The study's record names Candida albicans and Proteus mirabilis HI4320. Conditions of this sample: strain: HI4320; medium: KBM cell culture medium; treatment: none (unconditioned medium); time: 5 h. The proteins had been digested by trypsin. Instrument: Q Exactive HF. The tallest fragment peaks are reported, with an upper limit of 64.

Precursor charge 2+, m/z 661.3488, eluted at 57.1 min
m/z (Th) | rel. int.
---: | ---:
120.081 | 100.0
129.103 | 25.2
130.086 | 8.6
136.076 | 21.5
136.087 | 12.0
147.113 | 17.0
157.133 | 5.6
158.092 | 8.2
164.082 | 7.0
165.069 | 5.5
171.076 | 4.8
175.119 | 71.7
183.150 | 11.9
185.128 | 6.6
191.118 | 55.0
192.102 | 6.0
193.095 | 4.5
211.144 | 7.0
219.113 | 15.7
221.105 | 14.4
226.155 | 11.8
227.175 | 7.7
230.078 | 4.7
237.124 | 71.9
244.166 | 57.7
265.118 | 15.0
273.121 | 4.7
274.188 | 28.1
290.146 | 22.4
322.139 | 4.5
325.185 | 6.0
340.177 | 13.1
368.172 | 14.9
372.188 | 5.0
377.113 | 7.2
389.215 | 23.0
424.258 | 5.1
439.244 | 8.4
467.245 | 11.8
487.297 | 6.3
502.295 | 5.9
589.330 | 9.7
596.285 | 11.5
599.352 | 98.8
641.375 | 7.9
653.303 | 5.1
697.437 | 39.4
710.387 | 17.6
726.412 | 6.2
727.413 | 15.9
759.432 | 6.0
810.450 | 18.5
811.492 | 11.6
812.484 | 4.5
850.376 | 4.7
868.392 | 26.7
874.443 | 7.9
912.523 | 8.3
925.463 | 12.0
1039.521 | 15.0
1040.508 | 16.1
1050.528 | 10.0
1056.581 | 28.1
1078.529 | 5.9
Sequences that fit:
- (+26)-HGFVEGTGGPLPK (75%)
Annotation:
- 120.081: imm(F)
- 129.103: y1-H2O+
- 130.086: y1-NH3+
- 136.087: a1+
- 147.113: y1+
- 164.082: b1+
- 221.105: b2+
- 226.155: y2-H2O+
- 244.166: y2+
- 273.121: int GTGG
- 325.185: int GGPL
- 340.177: a3+
- 368.172: b3+
- 439.244: a4+
- 467.245: b4+
- 596.285: b5+
- 653.303: b6+
- 726.412: y8+
- 850.376: b9-H2O+
- 868.392: b9+
- 1078.529: b11+